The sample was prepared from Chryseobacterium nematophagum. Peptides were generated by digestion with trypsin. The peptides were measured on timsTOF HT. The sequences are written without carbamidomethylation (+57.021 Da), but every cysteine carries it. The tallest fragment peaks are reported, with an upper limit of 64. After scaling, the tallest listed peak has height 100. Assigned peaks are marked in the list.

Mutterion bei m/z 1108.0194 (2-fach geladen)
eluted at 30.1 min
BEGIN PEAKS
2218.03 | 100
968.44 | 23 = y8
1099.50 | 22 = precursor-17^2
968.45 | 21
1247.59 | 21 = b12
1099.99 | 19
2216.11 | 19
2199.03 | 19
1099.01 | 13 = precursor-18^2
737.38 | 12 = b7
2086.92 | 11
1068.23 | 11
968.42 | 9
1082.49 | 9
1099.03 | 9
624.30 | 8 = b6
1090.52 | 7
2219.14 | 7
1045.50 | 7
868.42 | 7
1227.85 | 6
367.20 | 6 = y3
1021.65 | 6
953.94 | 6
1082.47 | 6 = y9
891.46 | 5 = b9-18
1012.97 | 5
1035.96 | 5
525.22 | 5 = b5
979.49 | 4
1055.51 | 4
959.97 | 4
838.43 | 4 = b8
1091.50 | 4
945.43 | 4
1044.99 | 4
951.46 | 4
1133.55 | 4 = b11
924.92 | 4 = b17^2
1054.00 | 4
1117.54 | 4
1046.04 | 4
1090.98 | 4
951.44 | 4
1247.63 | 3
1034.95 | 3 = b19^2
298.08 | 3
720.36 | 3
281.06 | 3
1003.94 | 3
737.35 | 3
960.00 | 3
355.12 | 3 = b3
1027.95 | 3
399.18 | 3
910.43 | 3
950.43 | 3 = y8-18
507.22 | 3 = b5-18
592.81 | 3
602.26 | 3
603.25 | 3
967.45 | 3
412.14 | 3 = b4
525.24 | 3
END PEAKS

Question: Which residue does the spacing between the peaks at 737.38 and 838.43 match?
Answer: The interval measures 101.05 and matches threonine (T), residue mass 101.05.

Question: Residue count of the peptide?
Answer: Number of residues: 20.

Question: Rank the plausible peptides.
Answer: CHGGIVLTASHNPPEYN[Deamidated]GYK [probable, 90%]

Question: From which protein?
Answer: Phospho-sugar mutase (D1632_11660, A0A3M7L8J5), residues 136 to 155 (shared; other genes: 1).